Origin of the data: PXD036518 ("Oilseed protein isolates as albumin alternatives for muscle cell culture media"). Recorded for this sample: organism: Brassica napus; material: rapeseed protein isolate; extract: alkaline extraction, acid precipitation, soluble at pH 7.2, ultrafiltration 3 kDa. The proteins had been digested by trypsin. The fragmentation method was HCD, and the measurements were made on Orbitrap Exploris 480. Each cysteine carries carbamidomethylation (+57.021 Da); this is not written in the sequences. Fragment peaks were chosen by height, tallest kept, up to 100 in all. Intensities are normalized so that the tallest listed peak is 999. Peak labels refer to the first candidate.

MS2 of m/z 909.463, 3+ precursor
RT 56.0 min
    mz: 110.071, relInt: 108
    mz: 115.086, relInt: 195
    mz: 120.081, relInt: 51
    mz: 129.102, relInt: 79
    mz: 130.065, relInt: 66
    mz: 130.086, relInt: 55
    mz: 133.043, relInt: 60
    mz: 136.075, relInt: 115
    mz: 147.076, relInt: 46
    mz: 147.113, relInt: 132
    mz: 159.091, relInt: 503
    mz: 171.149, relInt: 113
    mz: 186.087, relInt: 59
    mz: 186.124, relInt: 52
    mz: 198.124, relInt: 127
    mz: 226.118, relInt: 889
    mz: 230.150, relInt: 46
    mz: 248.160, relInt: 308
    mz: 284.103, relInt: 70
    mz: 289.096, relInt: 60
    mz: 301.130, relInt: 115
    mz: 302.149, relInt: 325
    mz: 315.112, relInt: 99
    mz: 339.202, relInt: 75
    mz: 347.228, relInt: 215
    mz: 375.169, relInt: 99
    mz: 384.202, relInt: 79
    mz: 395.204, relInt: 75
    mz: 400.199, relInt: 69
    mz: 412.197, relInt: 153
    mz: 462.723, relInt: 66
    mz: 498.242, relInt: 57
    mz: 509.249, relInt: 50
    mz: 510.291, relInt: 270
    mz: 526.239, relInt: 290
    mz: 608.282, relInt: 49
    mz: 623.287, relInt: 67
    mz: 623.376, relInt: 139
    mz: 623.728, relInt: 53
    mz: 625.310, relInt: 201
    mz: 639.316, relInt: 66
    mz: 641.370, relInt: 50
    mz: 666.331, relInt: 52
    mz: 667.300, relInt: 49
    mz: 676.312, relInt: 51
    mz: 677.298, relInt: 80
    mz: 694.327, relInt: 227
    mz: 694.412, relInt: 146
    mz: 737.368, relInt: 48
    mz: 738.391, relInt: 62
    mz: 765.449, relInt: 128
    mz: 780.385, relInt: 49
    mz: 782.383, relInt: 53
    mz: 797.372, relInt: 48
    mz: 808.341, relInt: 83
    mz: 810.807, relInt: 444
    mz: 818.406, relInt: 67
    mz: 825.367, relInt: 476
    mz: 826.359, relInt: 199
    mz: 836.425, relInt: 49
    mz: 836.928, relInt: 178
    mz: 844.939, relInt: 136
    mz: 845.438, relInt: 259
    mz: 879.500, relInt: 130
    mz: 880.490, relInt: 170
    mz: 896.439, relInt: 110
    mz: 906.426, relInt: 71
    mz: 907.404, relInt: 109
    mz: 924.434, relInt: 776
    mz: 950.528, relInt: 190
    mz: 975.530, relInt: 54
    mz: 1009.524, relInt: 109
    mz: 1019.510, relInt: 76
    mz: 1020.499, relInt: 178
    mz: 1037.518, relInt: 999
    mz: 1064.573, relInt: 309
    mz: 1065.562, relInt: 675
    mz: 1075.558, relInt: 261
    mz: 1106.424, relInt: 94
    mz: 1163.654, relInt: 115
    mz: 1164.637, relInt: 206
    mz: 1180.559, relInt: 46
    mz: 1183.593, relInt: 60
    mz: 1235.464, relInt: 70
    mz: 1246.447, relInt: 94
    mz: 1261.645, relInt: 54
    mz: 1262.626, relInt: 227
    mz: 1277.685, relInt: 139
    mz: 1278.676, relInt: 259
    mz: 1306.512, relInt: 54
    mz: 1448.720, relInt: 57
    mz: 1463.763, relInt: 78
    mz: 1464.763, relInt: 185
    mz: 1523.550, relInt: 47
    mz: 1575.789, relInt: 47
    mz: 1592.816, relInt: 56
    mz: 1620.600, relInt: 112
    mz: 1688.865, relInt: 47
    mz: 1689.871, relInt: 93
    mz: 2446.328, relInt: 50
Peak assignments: 1037.518 [b10], 226.118 [internal PQ], 924.434 [b9], 1065.562 [y10], 159.091 [imm. W], 825.367 [b8], 248.160 [y2], 526.239 [internal PQWN], 510.291 [y4], 845.438 [y15²⁺], 1278.676 [y12], 694.327 [b7], 1262.626 [b12], 347.228 [y3], 1164.637 [y11], 625.310 [internal PQWNV], 950.528 [y9], 1464.763 [y13], 836.928 [y15-NH3²⁺], 1020.499 [b10-NH3], 412.197 [internal PQW], 694.412 [y6], 623.376 [y5], 147.113 [y1], 879.500 [y8], 765.449 [y7], 198.124 [internal PQ-CO], 301.130 [internal WN], 136.075 [imm. Y], 896.439 [a9], 907.404 [b9-NH3], 1009.524 [a10], 110.071 [imm. H], 1689.871 [y15], 808.341 [b8-NH3], 677.298 [b7-NH3], 129.102 [y1-H2O], 1019.510 [b10-H2O], 339.202 [y6-NH3²⁺], 395.204 [b4], 906.426 [b9-H2O], 400.199 [internal WNV], 623.287 [b6], 462.723 [b9²⁺], 186.087 [internal NA], 1448.720 [b13], 1592.816 [y14], 130.086 [y1-NH3], 1261.645 [y12-NH3], 666.331 [a7], 676.312 [b7-H2O], 509.249 [b5], 836.425 [y15-H2O²⁺], 797.372 [a8], 1575.789 [y14-NH3], 230.150 [a3]
Call: GSIHNNAMVLPQWNVN[Deamidated]ANAALYVTK, probability 75% or GSIHNNAMVLPQWN[Deamidated]VNANAALYVTK, probability 20%
The peaks do not settle the modification site.
Neutral mass: 2725.367 Da